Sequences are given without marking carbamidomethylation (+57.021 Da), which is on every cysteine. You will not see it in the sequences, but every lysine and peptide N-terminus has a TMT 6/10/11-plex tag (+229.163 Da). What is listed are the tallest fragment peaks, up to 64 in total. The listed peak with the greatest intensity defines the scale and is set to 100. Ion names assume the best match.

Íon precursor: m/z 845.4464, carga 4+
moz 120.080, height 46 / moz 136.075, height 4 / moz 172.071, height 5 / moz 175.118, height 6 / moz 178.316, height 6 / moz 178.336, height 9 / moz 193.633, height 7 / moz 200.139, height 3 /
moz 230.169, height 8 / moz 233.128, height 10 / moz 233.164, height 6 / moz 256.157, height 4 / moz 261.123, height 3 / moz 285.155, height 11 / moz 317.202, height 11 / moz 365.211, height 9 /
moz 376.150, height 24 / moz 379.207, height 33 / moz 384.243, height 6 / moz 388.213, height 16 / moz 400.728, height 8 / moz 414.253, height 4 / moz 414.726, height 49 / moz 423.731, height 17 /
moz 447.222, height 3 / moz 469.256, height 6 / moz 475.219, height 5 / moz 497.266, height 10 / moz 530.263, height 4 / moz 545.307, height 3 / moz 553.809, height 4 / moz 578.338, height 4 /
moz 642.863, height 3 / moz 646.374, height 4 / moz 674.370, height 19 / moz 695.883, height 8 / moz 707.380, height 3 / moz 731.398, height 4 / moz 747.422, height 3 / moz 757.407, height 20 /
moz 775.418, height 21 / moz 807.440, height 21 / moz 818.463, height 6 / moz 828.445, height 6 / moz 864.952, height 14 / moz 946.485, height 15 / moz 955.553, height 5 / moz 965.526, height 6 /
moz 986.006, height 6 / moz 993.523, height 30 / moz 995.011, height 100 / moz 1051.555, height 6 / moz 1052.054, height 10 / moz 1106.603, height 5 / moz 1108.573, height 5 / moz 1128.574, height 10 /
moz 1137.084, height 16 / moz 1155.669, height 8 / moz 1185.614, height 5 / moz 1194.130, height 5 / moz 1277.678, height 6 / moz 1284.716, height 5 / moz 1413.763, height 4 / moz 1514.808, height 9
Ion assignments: 995.011 [y14^2]; 120.080 [imm. F]; 993.523 [b7]; 376.150 [internal PYD]; 807.440 [y11^2]; 775.418 [b5]; 757.407 [b5-H2O]; 674.370 [b4]; 1137.084 [y17^2]; 946.485 [y13^2]; 864.952 [y12^2]; 317.202 [b1]; 285.155 [internal LGN]; 1052.054 [y15^2 M+1]; 233.128 [internal PY-CO]; 1128.574 [y17-NH3^2]; 1514.808 [y10]; 230.169 [whole tag]; 1155.669 [y7]; 965.526 [a7]; 986.006 [y14-H2O^2]; 469.256 [y3]; 1277.678 [b10]; 175.118 [y1]; 1051.555 [y15^2]; 828.445 [b6-H2O]; 475.219 [internal PYDV]; 1108.573 [y16^2]; 1284.716 [y8]; 955.553 [y5]; 1106.603 [b8]; 172.071 [internal GN]; 578.338 [y7^2]; 1413.763 [y9]; 530.263 [internal PPYTA]; 646.374 [a4]; 414.253 [b2]; 136.075 [imm. Y]; 642.863 [y8^2]; 747.422 [a5]; 261.123 [internal PY]; 707.380 [y9^2]
Possible peptides:
1. SPPYTAFLGNLPYDVTEESIKEFFR 0.99
Modified residues: only the fixed ones
Share of listed intensity explained: 70%
Cleavages seen: 19 of 24
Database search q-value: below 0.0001
From protein: Eukaryotic translation initiation factor 4B (EIF4B, P23588)
Residues: 93-117
Measured neutral mass: 3377.756 Da

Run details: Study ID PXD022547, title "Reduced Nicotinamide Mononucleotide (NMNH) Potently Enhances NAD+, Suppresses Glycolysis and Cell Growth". Organism: Homo sapiens. The sample: material: cultured cells. The peptides come from proteins digested with trypsin. Instrument and fragmentation method: Orbitrap Fusion Lumos, HCD.